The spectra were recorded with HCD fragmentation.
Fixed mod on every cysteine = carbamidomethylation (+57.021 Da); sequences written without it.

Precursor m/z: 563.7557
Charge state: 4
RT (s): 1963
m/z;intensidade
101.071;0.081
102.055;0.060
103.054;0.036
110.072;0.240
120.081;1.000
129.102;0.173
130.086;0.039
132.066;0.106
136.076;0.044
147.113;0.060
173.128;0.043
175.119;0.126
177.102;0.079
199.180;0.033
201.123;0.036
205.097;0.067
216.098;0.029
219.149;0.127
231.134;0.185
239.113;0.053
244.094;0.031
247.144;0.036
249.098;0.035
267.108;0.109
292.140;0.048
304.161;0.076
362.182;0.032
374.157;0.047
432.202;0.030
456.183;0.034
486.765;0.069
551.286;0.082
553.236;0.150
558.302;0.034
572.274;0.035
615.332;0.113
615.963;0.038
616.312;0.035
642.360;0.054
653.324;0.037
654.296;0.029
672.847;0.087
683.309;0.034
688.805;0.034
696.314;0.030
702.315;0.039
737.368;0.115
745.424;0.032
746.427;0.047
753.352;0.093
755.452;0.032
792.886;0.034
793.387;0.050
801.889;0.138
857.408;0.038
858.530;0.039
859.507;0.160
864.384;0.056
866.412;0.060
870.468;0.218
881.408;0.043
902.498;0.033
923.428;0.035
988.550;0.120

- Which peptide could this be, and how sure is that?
  FGSDNEEEDKEAAQLREER [99%]

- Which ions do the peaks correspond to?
  y1 (175.119); y2 (304.161); y8++ (486.765); y9++ (551.286); y10++ (615.332); y11++ (672.847); y12++ (737.368); y13++ (801.889); y14++ (866.412); y15++ (923.428); y16+++ (654.296); y17+++ (683.309); y18+++ (702.315); b2 (205.097); y4-NH3 (572.274); y13-H2O++ (792.886); y14-H2O++ (857.408); a2 (177.102); internal-NE-CO (216.098); internal-NE (244.094); imm(Q) (101.071); imm(E) (102.055); imm(F) (120.081); y13-H2O++ isotope (793.387)

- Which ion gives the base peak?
  Ion imm(F) is the peak at m/z 120.081: the immonium ion of phenylalanine.

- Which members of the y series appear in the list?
  y1, y2, y8, y9, y10, y11, y12, y13, y14, y15, y16, y17 and y18.